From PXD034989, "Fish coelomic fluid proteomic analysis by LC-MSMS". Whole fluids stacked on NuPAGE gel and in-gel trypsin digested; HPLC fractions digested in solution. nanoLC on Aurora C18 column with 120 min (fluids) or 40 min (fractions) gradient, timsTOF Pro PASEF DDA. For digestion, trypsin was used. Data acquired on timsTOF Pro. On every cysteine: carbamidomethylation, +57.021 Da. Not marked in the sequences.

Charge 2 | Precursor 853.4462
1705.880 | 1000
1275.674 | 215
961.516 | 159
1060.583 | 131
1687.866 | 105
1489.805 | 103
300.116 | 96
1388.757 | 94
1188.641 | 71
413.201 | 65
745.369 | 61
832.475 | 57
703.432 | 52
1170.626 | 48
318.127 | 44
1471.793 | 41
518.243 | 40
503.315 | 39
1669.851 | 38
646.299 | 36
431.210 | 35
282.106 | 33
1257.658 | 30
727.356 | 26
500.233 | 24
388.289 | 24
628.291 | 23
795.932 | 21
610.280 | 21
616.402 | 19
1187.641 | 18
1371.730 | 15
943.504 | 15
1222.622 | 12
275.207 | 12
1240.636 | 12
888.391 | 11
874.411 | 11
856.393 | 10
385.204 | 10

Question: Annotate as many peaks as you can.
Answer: 275.207 y2, 388.289 y3, 503.315 y4, 616.402 y5, 703.432 y6, 832.475 y7, 961.516 y8, 1060.583 y9, 1188.641 y10, 1275.674 y11, 1388.757 y12, 1489.805 y13, 795.932 y14++, 318.127 b3, 431.210 b4, 518.243 b5, 646.299 b6, 745.369 b7, 874.411 b8, 943.504 y8-H2O, 1170.626 y10-H2O, 1257.658 y11-H2O, 1371.730 y12-NH3, 1471.793 y13-H2O, 300.116 b3-H2O, 413.201 b4-H2O, 500.233 b5-H2O, 628.291 b6-H2O, 727.356 b7-H2O, 856.393 b8-H2O, 1705.880 prec

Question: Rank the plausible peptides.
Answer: DTTLSQVEESLDLKK
Confidence in the match: 0.99
Competing matches: none in contention

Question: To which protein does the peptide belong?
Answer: Antithrombin-III (serpinc1, A0A8D0D527, Sander lucioperca), residues 305 to 319.

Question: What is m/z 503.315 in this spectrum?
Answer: Ion: y4. m/z: 503.315. Corresponds to the last 4 residues (DLKK), charge 1+.